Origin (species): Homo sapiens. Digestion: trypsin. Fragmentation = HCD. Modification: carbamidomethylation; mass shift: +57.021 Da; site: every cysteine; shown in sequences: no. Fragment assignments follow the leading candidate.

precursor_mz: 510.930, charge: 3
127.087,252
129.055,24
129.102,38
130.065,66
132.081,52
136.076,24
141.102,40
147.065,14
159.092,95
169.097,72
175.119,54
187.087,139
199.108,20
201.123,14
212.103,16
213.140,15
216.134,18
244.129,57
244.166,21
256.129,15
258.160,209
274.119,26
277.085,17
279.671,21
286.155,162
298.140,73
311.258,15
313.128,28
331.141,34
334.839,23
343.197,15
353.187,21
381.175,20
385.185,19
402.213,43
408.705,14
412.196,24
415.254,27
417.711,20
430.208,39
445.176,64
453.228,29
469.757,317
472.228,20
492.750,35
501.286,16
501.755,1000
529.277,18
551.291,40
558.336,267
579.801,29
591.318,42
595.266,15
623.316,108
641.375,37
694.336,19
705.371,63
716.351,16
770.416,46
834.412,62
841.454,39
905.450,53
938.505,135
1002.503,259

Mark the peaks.
175.12: y1 +R, 558.34: y5, 279.67: y5++, 705.37: y6 +M[Oxidation], 353.19: y6++, 834.41: y7 +E, 417.71: y7++, 905.45: y8 +A, 453.23: y8++, 1002.50: y9 +P, 501.76: y9++, 551.29: y10++ +V, 579.80: y11++ +G, 623.32: y12++ +S, 716.35: y13++ +W, 286.16: b2 +VW, 430.21: b4 +SG, 529.28: b5 +V, 641.38: y6-CH4SO, 770.42: y7-CH4SO, 408.71: y7-H2O++, 841.45: y8-CH4SO, 938.51: y9-CH4SO, 469.76: y9-CH4SO++, 492.75: y9-H2O++, 591.32: y12-CH4SO++, 412.20: b4-H2O, 258.16: a2, 402.21: a4, 141.10: internal PA-CO, 169.10: internal PA, 244.13: internal SGV, 256.13: internal PGT, 274.12: internal WS, 277.09: internal EM[Oxidation], 298.14: internal PAE, 313.13: internal WSG-H2O, 331.14: internal WSG, 445.18: internal PAEM[Oxidation], 159.09: imm W

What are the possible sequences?
VWSGVPAEM[Oxidation]PGTKR
Chance of being right: 99%